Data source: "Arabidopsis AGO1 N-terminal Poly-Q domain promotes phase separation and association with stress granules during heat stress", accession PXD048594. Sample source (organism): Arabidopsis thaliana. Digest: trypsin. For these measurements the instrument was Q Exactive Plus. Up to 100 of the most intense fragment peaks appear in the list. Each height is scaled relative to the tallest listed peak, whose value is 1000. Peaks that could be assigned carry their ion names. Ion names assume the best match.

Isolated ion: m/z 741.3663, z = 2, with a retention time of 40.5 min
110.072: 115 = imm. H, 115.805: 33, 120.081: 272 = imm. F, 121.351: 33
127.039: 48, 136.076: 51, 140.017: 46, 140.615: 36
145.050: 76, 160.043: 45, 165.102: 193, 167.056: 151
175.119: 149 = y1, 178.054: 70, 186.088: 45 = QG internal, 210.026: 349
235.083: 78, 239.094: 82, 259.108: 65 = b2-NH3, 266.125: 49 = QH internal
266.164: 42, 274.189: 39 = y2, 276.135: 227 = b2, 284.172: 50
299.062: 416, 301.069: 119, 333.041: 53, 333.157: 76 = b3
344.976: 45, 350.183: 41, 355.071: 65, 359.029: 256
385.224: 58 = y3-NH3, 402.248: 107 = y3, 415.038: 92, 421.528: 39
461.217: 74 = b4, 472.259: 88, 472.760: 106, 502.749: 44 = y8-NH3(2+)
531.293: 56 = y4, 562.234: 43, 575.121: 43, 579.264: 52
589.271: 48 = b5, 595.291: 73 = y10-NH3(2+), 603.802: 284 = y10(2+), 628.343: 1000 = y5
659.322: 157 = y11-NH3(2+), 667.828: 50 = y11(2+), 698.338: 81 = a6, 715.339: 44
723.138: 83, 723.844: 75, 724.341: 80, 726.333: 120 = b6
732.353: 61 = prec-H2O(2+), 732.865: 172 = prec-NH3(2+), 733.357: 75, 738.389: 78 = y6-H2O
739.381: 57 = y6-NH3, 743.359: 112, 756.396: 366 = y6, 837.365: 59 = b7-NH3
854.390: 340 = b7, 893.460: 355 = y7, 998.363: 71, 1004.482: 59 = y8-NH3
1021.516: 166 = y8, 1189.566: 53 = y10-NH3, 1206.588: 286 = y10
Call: FQGQQHQPEQVR (confident, 99%)
Elemental formula: C63H96N22O20
Bonds covered: 11 of 11
Measured neutral mass: 1480.718 Da